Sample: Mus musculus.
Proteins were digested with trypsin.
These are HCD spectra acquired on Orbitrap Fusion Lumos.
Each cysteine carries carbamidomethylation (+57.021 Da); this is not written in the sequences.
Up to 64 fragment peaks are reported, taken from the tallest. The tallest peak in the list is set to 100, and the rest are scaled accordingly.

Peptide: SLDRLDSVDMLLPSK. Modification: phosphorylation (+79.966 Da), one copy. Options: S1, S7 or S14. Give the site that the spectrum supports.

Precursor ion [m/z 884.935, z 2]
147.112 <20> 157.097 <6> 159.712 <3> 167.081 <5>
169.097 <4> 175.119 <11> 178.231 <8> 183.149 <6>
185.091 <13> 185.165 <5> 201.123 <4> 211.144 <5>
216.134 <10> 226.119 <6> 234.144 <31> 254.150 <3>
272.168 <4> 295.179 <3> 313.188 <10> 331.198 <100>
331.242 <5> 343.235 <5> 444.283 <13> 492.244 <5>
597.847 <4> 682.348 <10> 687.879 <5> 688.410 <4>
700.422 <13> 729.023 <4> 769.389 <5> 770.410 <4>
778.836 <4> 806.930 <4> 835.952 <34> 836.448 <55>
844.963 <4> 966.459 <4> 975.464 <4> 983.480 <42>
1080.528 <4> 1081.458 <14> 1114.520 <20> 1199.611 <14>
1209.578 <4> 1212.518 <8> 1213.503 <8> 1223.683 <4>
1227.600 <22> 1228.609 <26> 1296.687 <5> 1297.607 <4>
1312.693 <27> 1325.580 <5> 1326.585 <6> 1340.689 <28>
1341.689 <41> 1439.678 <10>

SLDRLDS[Phospho]VDMLLPSK, with S7 as the site. Putting the modification on S7 matches b2+ at 201.123 and y11+ at 1297.607; putting it on S1 does not. Placement on S7 fits y2+ at 234.144, y3+ at 331.198 and b9+ at 1081.458; placement on S14 does not.

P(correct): 90%
Runners-up: S[Phospho]LDRLDSVDMLLPSK 10%
Fragment annotation (first sequence): 147.112 -> y1+, 157.097 -> internal PS-CO, 167.081 -> internal PS-H2O, 183.149 -> internal LP-CO, 185.091 -> internal PS, 201.123 -> b2+, 211.144 -> internal LP, 216.134 -> y2-H2O+, 234.144 -> y2+, 313.188 -> y3-H2O+, 331.198 -> y3+, 444.283 -> y4+, 492.244 -> b9-H3PO4++, 682.348 -> b6-H2O+, 688.410 -> y6+, 769.389 -> b7-H3PO4+, 835.952 -> parent-H3PO4++, 836.448 -> parent-H3PO4++ isotope, 983.480 -> b9-H3PO4+, 1081.458 -> b9+, 1114.520 -> b10-H3PO4+, 1227.600 -> b11-H3PO4+, 1228.609 -> b11-H3PO4+ isotope, 1297.607 -> y11+, 1325.580 -> b11+, 1326.585 -> b11+ isotope, 1340.689 -> b12-H3PO4+, 1341.689 -> b12-H3PO4+ isotope